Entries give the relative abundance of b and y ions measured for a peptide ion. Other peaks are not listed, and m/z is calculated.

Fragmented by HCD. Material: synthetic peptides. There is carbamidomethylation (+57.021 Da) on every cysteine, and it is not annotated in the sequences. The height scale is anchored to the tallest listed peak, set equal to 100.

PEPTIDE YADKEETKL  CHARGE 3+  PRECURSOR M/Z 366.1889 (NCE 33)
(132.102 93) [y1]
(235.108 17) [b2]
(260.197 100) [y2]
(361.245 68) [y3]
(374.216 42) [y6²⁺]
(431.729 45) [y7²⁺]
(467.248 33) [y8²⁺]
(490.287 34) [y4]
(619.330 67) [y5]
(747.425 39) [y6]
(862.452 20) [y7]

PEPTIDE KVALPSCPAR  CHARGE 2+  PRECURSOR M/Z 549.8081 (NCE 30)
(175.119 2) [y1]
(228.171 8) [b2]
(299.208 5) [b3]
(343.209 2) [y3]
(344.166 4) [y6²⁺]
(400.708 1) [y7²⁺]
(412.292 14) [b4]
(503.239 1) [y4]
(509.345 1) [b5]
(590.271 3) [y5]
(687.324 100) [y6]
(756.407 1) [b7]
(800.408 17) [y7]
(871.445 69) [y8]
(924.497 1) [b9]
(970.514 22) [y9]

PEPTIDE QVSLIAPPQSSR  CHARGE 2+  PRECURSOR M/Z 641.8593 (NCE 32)
(175.119 4) [y1]
(228.134 20) [b2]
(262.151 1) [y2]
(315.166 9) [b3]
(336.177 9) [y6²⁺]
(349.183 1) [y3]
(428.250 7) [b4]
(541.334 2) [b5]
(574.294 7) [y5]
(612.372 1) [b6]
(671.347 100) [y6]
(742.384 83) [y7]
(855.468 39) [y8]
(968.552 12) [y9]
(1055.584 54) [y10]
(1154.653 1) [y11]

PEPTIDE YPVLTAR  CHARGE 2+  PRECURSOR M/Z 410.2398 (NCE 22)
(175.119 1) [y1]
(230.648 1) [y4²⁺]
(246.156 1) [y2]
(261.123 12) [b2]
(280.182 1) [y5²⁺]
(328.708 100) [y6²⁺]
(347.204 8) [y3]
(360.192 4) [b3]
(460.288 24) [y4]
(473.276 1) [b4]
(559.356 34) [y5]
(574.324 1) [b5]
(645.361 1) [b6]
(656.409 17) [y6]

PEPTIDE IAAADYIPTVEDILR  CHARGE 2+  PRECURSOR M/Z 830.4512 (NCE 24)
(175.119 1) [y1]
(185.128 5) [b2]
(256.166 8) [b3]
(288.203 1) [y2]
(327.203 4) [b4]
(401.287 1) [y3]
(442.230 6) [b5]
(471.766 1) [y8²⁺]
(516.314 1) [y4]
(528.308 1) [y9²⁺]
(605.293 23) [b6]
(645.357 3) [y5]
(702.872 1) [y12²⁺]
(718.377 19) [b7]
(738.391 1) [y13²⁺]
(744.425 1) [y6]
(773.909 1) [y14²⁺]
(815.430 1) [b8]
(845.473 1) [y7]
(942.525 100) [y8]
(1015.546 1) [b10]
(1055.609 14) [y9]
(1144.589 1) [b11]
(1218.673 8) [y10]
(1259.615 1) [b12]
(1333.700 8) [y11]
(1372.699 1) [b13]
(1404.737 4) [y12]
(1475.774 2) [y13]
(1546.811 1) [y14]

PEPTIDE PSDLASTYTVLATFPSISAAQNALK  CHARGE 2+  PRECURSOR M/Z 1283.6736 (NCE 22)
(147.113 2) [y1]
(260.197 2) [y2]
(300.119 2) [b3]
(331.234 3) [y3]
(413.203 3) [b4]
(445.277 3) [y4]
(484.240 12) [b5]
(571.272 7) [b6]
(573.336 4) [y5]
(644.373 6) [y6]
(672.320 4) [b7]
(715.410 4) [y7]
(802.442 16) [y8]
(835.383 14) [b8]
(915.526 3) [y9]
(936.431 8) [b9]
(1002.558 4) [y10]
(1035.499 25) [b10]
(1099.611 100) [y11]
(1148.583 30) [b11]
(1219.620 33) [b12]
(1246.679 51) [y12]
(1320.668 19) [b13]
(1347.727 53) [y13]
(1418.764 43) [y14]
(1467.737 12) [b14]
(1531.848 37) [y15]
(1630.916 6) [y16]
(1731.964 9) [y17]
(1764.905 2) [b17]
(1895.027 3) [y18]

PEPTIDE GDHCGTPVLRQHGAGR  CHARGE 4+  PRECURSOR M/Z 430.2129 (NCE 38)
(173.056 3) [b2]
(175.119 19) [y1]
(232.140 9) [y2]
(249.133 5) [y5²⁺]
(303.178 9) [y3]
(310.115 22) [b3]
(360.199 45) [y4]
(363.137 4) [b7²⁺]
(364.212 11) [y10³⁺]
(391.212 10) [y7²⁺]
(447.754 90) [y8²⁺]
(470.145 5) [b4]
(497.289 58) [y9²⁺]
(527.167 12) [b5]
(545.815 100) [y10²⁺]
(554.274 4) [y15³⁺]
(624.850 4) [y12²⁺]
(625.316 14) [y6]
(628.214 13) [b6]

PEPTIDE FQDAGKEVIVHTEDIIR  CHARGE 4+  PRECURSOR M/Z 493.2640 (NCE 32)
(175.119 27) [y1]
(276.134 24) [b2]
(288.203 3) [y2]
(391.161 11) [b3]
(401.287 31) [y3]
(442.235 64) [y7²⁺]
(484.612 3) [y12³⁺]
(491.769 28) [y8²⁺]
(503.619 15) [y13³⁺]
(516.314 31) [y4]
(519.220 2) [b5]
(527.298 32) [y14³⁺]
(548.311 22) [y9²⁺]
(565.641 51) [y15³⁺]
(597.846 24) [y10²⁺]
(608.327 15) [y16³⁺]
(645.357 40) [y5]
(662.367 31) [y11²⁺]
(726.414 3) [y12²⁺]
(746.404 100) [y6]
(754.925 12) [y13²⁺]
(776.357 3) [b7]
(790.444 8) [y14²⁺]
(847.957 3) [y15²⁺]
(883.463 52) [y7]
(982.532 22) [y8]
(1095.616 3) [y9]

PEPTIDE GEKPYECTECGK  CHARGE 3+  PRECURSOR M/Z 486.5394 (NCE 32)
(147.113 60) [y1]
(187.071 42) [b2]
(204.134 55) [y2]
(297.631 17) [y5²⁺]
(352.666 16) [b6²⁺]
(364.165 94) [y3]
(493.208 90) [y4]
(575.282 35) [b5]
(594.255 100) [y5]
(636.273 62) [y10²⁺]
(704.325 54) [b6]
(754.286 75) [y6]

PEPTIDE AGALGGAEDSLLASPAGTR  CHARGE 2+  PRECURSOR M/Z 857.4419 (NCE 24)
(129.066 9) [b2]
(175.119 25) [y1]
(200.103 36) [b3]
(313.187 23) [b4]
(370.208 12) [b5]
(427.230 16) [b6]
(498.267 12) [b7]
(501.278 100) [y5]
(588.310 94) [y6]
(627.310 25) [b8]
(659.347 92) [y7]
(701.352 13) [y15²⁺]
(742.337 21) [b9]
(757.894 20) [y16²⁺]
(772.431 69) [y8]
(829.369 23) [b10]
(942.453 36) [b11]
(972.547 34) [y10]
(1055.537 20) [b12]
(1087.574 48) [y11]
(1126.574 22) [b13]
(1213.606 20) [b14]
(1216.617 32) [y12]
(1287.654 26) [y13]
(1344.675 29) [y14]
(1401.697 80) [y15]

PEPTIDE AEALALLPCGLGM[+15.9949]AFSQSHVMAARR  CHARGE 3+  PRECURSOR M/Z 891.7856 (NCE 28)
(175.119 8) [y1]
(201.087 9) [b2]
(272.124 25) [b3]
(385.208 8) [b4]
(456.245 20) [b5]
(569.329 21) [b6]
(682.413 5) [b7]
(867.930 3) [y16²⁺]
(996.472 100) [y18²⁺]
(1053.014 27) [y19²⁺]
(1101.031 5) [b21²⁺]
(1109.556 20) [y20²⁺]
(1145.074 14) [y21²⁺]
(1201.616 7) [y22²⁺]

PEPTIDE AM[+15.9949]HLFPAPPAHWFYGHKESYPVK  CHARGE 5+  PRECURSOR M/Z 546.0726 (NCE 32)
(147.113 23) [y1]
(235.115 2) [b4²⁺]
(246.181 4) [y2]
(308.649 7) [b5²⁺]
(343.234 16) [y3]
(356.139 20) [b3]
(357.176 17) [b6²⁺]
(392.694 5) [b7²⁺]
(403.208 8) [y10³⁺]
(425.737 2) [y7²⁺]
(441.221 12) [b8²⁺]
(469.223 28) [b4]
(494.267 3) [y8²⁺]
(559.944 6) [y13³⁺]
(593.329 5) [y5]
(604.309 5) [y10²⁺]
(615.974 25) [y15³⁺]
(616.291 54) [b5]
(648.325 100) [y16³⁺]
(677.843 5) [y11²⁺]
(704.355 5) [y18³⁺]
(770.883 7) [y12²⁺]
(784.381 6) [b7]
(839.412 6) [y13²⁺]
(850.467 9) [y7]
(874.931 5) [y14²⁺]
(923.457 14) [y15²⁺]
(971.984 10) [y16²⁺]
(1354.679 2) [y11]